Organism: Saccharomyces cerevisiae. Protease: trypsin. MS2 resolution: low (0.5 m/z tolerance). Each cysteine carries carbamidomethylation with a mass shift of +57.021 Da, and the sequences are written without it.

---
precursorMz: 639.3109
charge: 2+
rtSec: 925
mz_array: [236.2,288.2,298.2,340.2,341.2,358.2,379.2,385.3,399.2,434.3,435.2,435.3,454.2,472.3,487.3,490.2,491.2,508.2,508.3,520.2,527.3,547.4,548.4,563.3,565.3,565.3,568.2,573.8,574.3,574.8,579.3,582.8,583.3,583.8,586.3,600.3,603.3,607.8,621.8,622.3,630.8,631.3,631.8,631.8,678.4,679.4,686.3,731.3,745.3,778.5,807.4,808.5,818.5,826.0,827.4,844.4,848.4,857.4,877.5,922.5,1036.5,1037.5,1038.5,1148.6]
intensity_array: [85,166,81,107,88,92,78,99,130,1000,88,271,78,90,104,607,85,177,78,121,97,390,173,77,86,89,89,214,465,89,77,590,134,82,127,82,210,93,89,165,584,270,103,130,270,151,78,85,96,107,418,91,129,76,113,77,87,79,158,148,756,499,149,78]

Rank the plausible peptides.
LQNDEMIWTK
Est. probability: 0.99

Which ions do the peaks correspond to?
y3: 434.3
y3 13C: 435.2
b4-NH3: 454.2
y4: 547.4
y4 13C: 548.4
y9^2: 582.8
b5-NH3: 583.3
b5: 600.3
y5: 678.4
y5 13C: 679.4
b6: 731.3
y6: 807.4
y6 13C: 808.5
b7-NH3: 827.4
b7: 844.4
y7: 922.5
y8: 1036.5
y8 13C: 1037.5

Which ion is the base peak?
Identity of m/z 434.3: y3 - the last 3 residues (WTK), charge 1+.

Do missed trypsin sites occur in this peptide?
There are none.

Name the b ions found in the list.
b5, b6 and b7.